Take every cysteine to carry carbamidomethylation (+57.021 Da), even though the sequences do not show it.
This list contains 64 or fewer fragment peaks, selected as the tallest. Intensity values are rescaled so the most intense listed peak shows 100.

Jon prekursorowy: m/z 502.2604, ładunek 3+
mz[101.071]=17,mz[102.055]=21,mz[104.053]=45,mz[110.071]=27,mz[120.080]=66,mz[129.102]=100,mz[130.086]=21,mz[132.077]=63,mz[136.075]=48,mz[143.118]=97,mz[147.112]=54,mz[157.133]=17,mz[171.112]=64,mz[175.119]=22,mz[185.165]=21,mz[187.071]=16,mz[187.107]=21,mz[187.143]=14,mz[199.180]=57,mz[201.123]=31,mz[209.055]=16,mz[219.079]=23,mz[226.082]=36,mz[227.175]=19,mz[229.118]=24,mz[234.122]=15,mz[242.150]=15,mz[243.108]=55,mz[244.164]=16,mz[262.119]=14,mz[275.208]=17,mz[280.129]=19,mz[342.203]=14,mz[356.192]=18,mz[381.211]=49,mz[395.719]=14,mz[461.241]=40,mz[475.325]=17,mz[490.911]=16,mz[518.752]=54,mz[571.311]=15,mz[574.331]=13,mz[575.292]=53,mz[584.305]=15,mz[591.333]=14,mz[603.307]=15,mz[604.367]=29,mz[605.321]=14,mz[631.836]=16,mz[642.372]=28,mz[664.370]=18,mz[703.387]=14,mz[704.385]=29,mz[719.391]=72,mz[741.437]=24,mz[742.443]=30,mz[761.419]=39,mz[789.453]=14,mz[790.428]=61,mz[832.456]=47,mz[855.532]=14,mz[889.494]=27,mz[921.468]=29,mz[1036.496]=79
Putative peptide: NQLIDMADESLKK
Probability: 99%
Mods: none | Monoisotopic mass: 1503.7603 Da | Precursor error: -0.6 ppm | Intensity explained: 43% | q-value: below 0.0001 | Order not fixed by the main ion series: N1-Q2, S10-L11
Matched peaks:
mz[101.071]=17 immonium Q,mz[102.055]=21 immonium E,mz[104.053]=45 immonium M,mz[110.071]=27 ?,mz[120.080]=66 ?,mz[129.102]=100 y1-H2O,mz[130.086]=21 y1-NH3,mz[132.077]=63 ?,mz[136.075]=48 ?,mz[143.118]=97 ?,mz[147.112]=54 y1,mz[157.133]=17 ?,mz[171.112]=64 ?,mz[175.119]=22 ?,mz[185.165]=21 ?,mz[187.071]=16 ?,mz[187.107]=21 ?,mz[187.143]=14 ?,mz[199.180]=57 ?,mz[201.123]=31 ?,mz[209.055]=16 ?,mz[219.079]=23 ?,mz[226.082]=36 b2-NH3,mz[227.175]=19 ?,mz[229.118]=24 ?,mz[234.122]=15 ?,mz[242.150]=15 ?,mz[243.108]=55 b2,mz[244.164]=16 ?,mz[262.119]=14 ?,mz[275.208]=17 y2,mz[280.129]=19 ?,mz[342.203]=14 internal LID,mz[356.192]=18 b3,mz[381.211]=49 ?,mz[395.719]=14 y7++,mz[461.241]=40 y8++,mz[475.325]=17 y4,mz[490.911]=16 ?,mz[518.752]=54 y9++,mz[571.311]=15 ?,mz[574.331]=13 ?,mz[575.292]=53 y10++,mz[584.305]=15 b5,mz[591.333]=14 ?,mz[603.307]=15 ?,mz[604.367]=29 y5,mz[605.321]=14 ?,mz[631.836]=16 y11++,mz[642.372]=28 ?,mz[664.370]=18 ?,mz[703.387]=14 ?,mz[704.385]=29 ?,mz[719.391]=72 y6,mz[741.437]=24 ?,mz[742.443]=30 ?,mz[761.419]=39 ?,mz[789.453]=14 ?,mz[790.428]=61 y7,mz[832.456]=47 ?,mz[855.532]=14 ?,mz[889.494]=27 ?,mz[921.468]=29 y8,mz[1036.496]=79 y9

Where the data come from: Proteins were cut into peptides with trypsin. MS instrument: Orbitrap Exploris 480 | fragmentation: HCD.